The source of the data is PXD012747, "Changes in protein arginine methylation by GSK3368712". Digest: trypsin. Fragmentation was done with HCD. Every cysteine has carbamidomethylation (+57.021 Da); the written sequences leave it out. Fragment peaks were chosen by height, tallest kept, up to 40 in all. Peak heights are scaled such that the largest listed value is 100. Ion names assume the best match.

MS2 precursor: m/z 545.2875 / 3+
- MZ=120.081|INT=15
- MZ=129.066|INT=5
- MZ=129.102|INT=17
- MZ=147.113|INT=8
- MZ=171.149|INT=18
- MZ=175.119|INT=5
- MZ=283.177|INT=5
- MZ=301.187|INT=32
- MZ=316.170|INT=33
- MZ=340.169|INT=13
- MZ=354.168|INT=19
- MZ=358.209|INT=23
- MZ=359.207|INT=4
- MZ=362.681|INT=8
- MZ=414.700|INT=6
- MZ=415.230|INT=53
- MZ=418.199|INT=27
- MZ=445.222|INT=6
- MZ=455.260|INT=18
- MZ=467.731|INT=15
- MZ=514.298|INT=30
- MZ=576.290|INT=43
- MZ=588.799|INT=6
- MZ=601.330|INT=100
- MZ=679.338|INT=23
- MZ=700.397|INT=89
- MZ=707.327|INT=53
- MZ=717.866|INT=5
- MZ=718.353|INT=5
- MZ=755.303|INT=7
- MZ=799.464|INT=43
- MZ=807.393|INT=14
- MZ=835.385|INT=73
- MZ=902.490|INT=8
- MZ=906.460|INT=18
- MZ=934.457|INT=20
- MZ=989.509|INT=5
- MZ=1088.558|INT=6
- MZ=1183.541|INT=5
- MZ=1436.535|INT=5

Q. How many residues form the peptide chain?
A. A total of 17 residues.

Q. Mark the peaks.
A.
immonium F 120.081
y1-H2O 129.102
y1 147.113
y3-H2O 283.177
y3 301.187
b7^2 354.168
y4 358.209
y5 415.230
b8^2 418.199
y10-H2O^2 455.260
b9^2 467.731
y6 514.298
b6 576.290
y7 601.330
a7 679.338
y8 700.397
b7 707.327
y9 799.464
a8 807.393
b8 835.385
a9 906.460
b9 934.457

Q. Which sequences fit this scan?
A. GR[+14.0157]GSFGMQVVSVGGPGK
Confidence: firm, 99%

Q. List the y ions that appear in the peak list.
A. y1, y3, y4, y5, y6, y7, y8 and y9.

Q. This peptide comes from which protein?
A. Constitutive coactivator of PPAR-gamma-like protein 2 (FAM120C, Q9NX05), residues 976 to 992.

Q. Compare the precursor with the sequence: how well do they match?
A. Taking 545.2875 as the calculated m/z, the error equals 0.0 ppm.

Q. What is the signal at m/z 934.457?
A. m/z 934.457, ion b9, the first 9 residues (GRGSFGMQV), charge 1+.